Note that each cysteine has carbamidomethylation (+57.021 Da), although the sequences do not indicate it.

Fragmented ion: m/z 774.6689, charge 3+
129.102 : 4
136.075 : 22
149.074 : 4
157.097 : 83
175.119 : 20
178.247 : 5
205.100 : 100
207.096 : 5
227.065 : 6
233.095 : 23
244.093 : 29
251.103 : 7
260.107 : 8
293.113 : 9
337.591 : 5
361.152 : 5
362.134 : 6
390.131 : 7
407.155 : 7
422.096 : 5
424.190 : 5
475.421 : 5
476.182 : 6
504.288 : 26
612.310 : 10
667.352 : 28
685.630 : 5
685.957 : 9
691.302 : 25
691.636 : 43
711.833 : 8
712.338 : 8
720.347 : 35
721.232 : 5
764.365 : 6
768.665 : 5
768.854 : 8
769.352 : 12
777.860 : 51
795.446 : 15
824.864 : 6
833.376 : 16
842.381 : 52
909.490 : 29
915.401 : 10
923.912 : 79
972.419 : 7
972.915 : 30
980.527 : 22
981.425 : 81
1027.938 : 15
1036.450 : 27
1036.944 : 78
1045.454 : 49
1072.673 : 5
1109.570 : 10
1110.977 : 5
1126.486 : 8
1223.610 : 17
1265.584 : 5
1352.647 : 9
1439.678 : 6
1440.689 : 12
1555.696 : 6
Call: TMQDYEDSENEANKYSNKR (0.99)
Elemental formula: C94H144N28O39S; Explained intensity: 77%; Backbone bonds with an ion: 16 of 18; Precursor neutral mass: 2320.985 Da
Peak labels:
- 136.08: Y immonium
- 175.12: y1
- 205.10: a2
- 233.10: b2
- 244.09: int(QD)
- 251.10: int(YS)
- 260.11: int(MQ)
- 293.11: int(YE)
- 361.15: b3
- 407.16: int(QDY)
- 476.18: b4
- 504.29: y4
- 612.31: y10²⁺
- 667.35: y5
- 711.83: y12-NH3²⁺
- 712.34: y12-NH3²⁺ isotope
- 720.35: y12²⁺
- 768.67: prec-H2O³⁺
- 768.85: y13-H2O²⁺
- 769.35: y13-NH3²⁺
- 777.86: y13²⁺
- 795.45: y6
- 833.38: y14-H2O²⁺
- 842.38: y14²⁺
- 909.49: y7
- 915.40: y15-NH3²⁺
- 923.91: y15²⁺
- 972.42: y16-H2O²⁺
- 972.92: y16-NH3²⁺
- 980.53: y8
- 981.43: y16²⁺
- 1036.45: y17-H2O²⁺
- 1036.94: y17-NH3²⁺
- 1045.45: y17²⁺
- 1109.57: y9
- 1110.98: y18²⁺
- 1223.61: y10
- 1352.65: y11
- 1439.68: y12

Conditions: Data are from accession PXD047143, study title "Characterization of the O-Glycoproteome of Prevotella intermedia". Biological source: Prevotella intermedia ATCC 25611 = DSM 20706. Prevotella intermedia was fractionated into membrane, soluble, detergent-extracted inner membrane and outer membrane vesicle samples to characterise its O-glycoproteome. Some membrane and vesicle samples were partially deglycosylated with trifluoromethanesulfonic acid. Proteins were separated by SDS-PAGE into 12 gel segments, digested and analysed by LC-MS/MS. Sample conditions: strain: ATCC 25611. Proteins were subjected to digestion with trypsin. Instrument = Orbitrap Fusion Lumos.